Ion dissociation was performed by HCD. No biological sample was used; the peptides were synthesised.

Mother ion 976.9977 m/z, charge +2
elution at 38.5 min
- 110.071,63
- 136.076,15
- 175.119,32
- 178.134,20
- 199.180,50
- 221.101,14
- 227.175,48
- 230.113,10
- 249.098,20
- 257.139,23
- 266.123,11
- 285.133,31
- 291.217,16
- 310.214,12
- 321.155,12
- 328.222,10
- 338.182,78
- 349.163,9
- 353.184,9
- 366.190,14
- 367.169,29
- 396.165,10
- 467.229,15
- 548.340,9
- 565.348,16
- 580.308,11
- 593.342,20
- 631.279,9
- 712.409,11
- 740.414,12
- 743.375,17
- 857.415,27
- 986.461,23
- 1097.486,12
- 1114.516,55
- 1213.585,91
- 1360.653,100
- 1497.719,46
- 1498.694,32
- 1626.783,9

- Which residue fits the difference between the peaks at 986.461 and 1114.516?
  gap=128.055; residue=glutamine (Q); residue mass=128.059

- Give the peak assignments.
  175.12 y1 +R, 338.18 y2 +Y, 467.23 y3 +E, 580.31 y4 +L, 743.38 y5 +Y, 857.42 y6 +N, 986.46 y7 +E, 1114.52 y8 +Q, 1213.59 y9 +V, 1360.65 y10 +F, 1497.72 y11 +H, 227.18 b2 +LL, 328.22 b3 +T, 593.34 b5 +QH, 740.41 b6 +F, 321.16 y2-NH3, 1097.49 y8-NH3, 310.21 b3-H2O, 199.18 a2, 565.35 a5, 712.41 a6, 230.11 internal TQ, 257.14 internal HF-CO, 266.12 internal QH, 285.13 internal HF, 110.07 H immonium, 136.08 Y immonium

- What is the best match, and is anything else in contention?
  LLTQHFVQENYLEYR (prob. 99%)

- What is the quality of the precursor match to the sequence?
  Calculated m/z 976.9969 implies an error of +0.8 ppm.